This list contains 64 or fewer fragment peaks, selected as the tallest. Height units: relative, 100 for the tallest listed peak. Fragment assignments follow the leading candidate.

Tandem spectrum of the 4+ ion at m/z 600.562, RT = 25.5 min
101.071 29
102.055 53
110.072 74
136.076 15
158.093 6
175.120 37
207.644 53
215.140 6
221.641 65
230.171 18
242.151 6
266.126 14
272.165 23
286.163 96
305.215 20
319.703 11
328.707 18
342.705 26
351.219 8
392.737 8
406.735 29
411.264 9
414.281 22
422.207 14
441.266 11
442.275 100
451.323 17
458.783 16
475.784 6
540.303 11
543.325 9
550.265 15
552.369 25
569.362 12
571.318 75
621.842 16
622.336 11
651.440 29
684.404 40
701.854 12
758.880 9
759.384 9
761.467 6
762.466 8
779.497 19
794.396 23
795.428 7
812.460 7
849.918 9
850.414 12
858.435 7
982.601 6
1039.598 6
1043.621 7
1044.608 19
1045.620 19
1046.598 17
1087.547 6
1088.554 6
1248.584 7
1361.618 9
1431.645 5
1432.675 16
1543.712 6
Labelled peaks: immonium Q = 101.071; immonium E = 102.055; immonium H = 110.072; immonium Y = 136.076; y_1-NH3 = 158.093; y_1 = 175.120; b_1²⁺ = 221.641; LQ internal = 242.151; b_2²⁺ = 286.163; tag ion = 305.215; b_3²⁺ = 342.705; b_4²⁺ = 406.735; y_4²⁺ = 411.264; a_1 = 414.281; b_1 = 442.275; y_5²⁺ = 475.784; y_6²⁺ = 540.303; a_2 = 543.325; b_2 = 571.318; y_7²⁺ = 621.842; b_3 = 684.404; y_8²⁺ = 701.854; y_9²⁺ = 758.880; y_9²⁺+i = 759.384; y_10²⁺ = 794.396; b_4-NH3 = 795.428; b_4 = 812.460; y_11-NH3²⁺ = 849.918; y_11-NH3²⁺+i = 850.414
Proposed sequence: [TMTpro]-HELQANC[Carbamidomethyl]YEEVK[TMTpro]DR, near certain
Modified residues: a TMTpro tag on the N-terminus, carbamidomethylation on C7 and a TMTpro tag on K12
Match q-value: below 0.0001
From protein: Cofilin-1 (Cfl1, P18760)
Protein positions: 133-146
Precursor neutral mass: 2398.219 Da
Residues whose order the peaks leave open: V11-D13

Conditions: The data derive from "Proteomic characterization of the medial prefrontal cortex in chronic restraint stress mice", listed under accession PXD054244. organism=Mus musculus. Digestion enzyme: trypsin. The peptides were measured on Orbitrap Fusion Lumos.